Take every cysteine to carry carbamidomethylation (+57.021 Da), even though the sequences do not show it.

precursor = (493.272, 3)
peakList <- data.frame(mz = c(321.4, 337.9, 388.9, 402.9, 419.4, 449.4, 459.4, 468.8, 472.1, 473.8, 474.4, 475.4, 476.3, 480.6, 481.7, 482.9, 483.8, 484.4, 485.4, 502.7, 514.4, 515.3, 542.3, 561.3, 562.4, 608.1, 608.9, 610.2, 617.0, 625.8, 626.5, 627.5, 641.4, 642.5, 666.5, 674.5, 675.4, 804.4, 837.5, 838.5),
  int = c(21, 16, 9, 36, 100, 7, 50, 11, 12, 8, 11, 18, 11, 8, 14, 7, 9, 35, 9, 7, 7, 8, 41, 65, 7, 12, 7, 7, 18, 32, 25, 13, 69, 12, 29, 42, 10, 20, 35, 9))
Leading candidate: RNDVGVYISDIVK
How sure: 99%
Chemical formula: C65H108N18O21
Share of listed intensity explained: 71%
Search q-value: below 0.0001
Stretches of unproven order: R1-G5, D10-I11
Ions assigned: b6^2+ (321.4); y6^2+ (337.9); b7^2+ (402.9); y7^2+ (419.4); b8^2+ (459.4); y8^2+ (468.8); y4 (474.4); b9^2+ (502.7); a5 (514.4); b5 (542.3); y5 (561.3); y5 isotope (562.4); b11^2+ (617.0); b6 (641.4); b6 isotope (642.5); b12^2+ (666.5); y6 (674.5); y6 isotope (675.4); b7 (804.4); y7 (837.5); y7 isotope (838.5)

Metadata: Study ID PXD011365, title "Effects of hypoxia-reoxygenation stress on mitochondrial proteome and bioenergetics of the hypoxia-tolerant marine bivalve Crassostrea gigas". Derived from Magallana gigas. Protein cleavage by trypsin. Low-resolution MS/MS; allow 0.5 m/z on fragment masses.